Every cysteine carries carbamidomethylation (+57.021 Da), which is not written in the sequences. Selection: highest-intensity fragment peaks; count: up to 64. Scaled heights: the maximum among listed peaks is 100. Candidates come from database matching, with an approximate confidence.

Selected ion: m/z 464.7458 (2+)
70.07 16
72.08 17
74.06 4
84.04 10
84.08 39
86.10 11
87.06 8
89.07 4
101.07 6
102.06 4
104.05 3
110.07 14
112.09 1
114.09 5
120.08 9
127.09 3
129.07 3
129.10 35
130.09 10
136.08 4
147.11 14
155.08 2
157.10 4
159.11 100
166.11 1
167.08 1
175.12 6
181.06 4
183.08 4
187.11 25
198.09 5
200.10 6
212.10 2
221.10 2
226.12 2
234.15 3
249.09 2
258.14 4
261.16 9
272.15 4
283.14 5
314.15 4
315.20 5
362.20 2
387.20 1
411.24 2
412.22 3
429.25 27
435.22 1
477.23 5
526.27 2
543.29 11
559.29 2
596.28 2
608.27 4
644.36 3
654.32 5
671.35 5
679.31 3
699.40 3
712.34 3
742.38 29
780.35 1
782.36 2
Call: SVAQNPANK (confidence 0.99)
PTMs: none; Theoretical neutral mass: 927.4774 Da; Precursor error: -0.4 ppm; Intensity explained: 73%; Cleavages seen: 6 of 8; From protein: 15-hydroxyprostaglandin dehydrogenase [NAD(+)] (MEDL_37075, A0A8S3SW44); Location: 164-172; Observed mass: 927.477 Da; Stretches of unproven order: S1-V2, P6-A7
Identified fragments: y1+ (147.11); y2+ (261.16); y4+ (429.25); y5+ (543.29); y6+ (671.35); y7+ (742.38); b2+ (187.11); b3+ (258.14); y1-H2O+ (129.10); y1-NH3+ (130.09); y4-H2O+ (411.24); y4-NH3+ (412.22); y5-NH3+ (526.27); y6-NH3+ (654.32); a2+ (159.11); internal AQ (200.10); internal NP (212.10); internal NPA (283.14); internal AQN (314.15); imm. P (70.07); imm. V (72.08); imm. Q-NH3 (84.04); imm. K-NH3 (84.08); imm. N (87.06); imm. Q (101.07)

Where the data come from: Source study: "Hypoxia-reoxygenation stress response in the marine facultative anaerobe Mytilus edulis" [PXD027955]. Species: Mytilus edulis. Conditions of this sample: material: digestive gland mitochondria; extract: phosphoprotein enrichment; treatment: hypoxia-reoxygenation (10 min anoxia, 15 min reoxygenation). Proteins were proteolysed with trypsin. For these measurements the instrument was Q Exactive.